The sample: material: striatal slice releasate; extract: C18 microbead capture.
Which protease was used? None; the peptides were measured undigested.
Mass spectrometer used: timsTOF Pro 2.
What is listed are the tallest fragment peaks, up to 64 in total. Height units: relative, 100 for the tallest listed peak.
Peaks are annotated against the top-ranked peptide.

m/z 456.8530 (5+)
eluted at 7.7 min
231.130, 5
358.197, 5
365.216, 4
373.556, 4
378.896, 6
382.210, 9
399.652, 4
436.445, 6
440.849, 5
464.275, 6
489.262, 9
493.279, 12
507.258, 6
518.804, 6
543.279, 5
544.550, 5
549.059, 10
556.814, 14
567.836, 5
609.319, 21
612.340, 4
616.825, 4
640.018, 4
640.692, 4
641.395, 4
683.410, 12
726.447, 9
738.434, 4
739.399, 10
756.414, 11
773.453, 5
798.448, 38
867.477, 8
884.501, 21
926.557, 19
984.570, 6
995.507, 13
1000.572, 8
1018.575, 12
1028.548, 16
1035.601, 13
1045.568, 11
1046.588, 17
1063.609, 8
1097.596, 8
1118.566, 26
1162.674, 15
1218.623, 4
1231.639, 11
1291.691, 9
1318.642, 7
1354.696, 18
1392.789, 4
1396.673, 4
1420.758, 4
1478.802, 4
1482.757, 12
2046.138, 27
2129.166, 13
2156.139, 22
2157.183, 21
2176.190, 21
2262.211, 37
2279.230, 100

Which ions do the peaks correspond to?
y9: 1118.566
y10++: 609.319
y11: 1354.696
y12: 1482.757
b5: 683.410
b6: 798.448
b7: 926.557
b8: 1063.609
b9: 1162.674
b10: 1291.691
b11: 1420.758
b12+++: 507.258
b15+++: 640.018
b16: 2046.138
b8-H2O: 1045.568
b8-NH3: 1046.588
b17-H2O: 2157.183
a8: 1035.601

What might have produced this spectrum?
RLREKDKHVEEVRKNKES 0.99

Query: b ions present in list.
b5, b6, b7, b8, b9, b10, b11, b12, b15 and b16.

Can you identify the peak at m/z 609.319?
The peak at m/z 609.319 is the ion y10++, which here means the last 10 residues (VEEVRKNKES), charge 2+.

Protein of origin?
Stathmin (Stmn1, P13668), residues 122 to 139; number of other genes with the same peptide: 2.